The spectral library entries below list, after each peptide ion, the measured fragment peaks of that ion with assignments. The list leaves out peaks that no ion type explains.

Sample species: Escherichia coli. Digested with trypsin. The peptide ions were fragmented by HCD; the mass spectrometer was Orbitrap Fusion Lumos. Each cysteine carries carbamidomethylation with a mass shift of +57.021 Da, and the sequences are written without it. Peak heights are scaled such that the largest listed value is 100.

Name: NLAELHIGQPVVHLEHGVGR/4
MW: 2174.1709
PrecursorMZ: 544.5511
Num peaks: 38
200.140 44 a2
201.088 1 internal AE
223.156 1 internal LH-CO
228.135 16 b2
251.151 3 internal LH
299.172 3 b3
380.194 2 internal ELH
384.213 1 y7²⁺
388.232 2 y4
400.561 6 y11³⁺
451.232 5 internal AELH
452.743 6 y8²⁺
502.277 5 y9²⁺
516.042 3 y19⁴⁺
516.292 3 y19⁴⁺ 13C
525.291 4 y5
540.049 2 prec-H2O⁴⁺
540.296 9 prec-NH3⁴⁺
540.547 11 prec-NH3⁴⁺ 13C
583.331 8 y16³⁺
591.328 2 y11-H2O²⁺
600.338 21 y11²⁺
626.345 13 y17³⁺
650.024 100 y18³⁺
654.333 4 y6
655.856 2 y12-NH3²⁺
678.360 1 b6
684.366 1 y13-NH3²⁺
687.719 5 y19³⁺
688.054 8 y19³⁺ 13C
692.878 15 y13²⁺
749.421 7 y14²⁺
749.922 8 y14²⁺ 13C
767.419 5 y7
817.950 3 y15²⁺
904.477 5 y8
1003.546 2 y9
1199.666 1 y11
Confidence in the match: near certain, 99%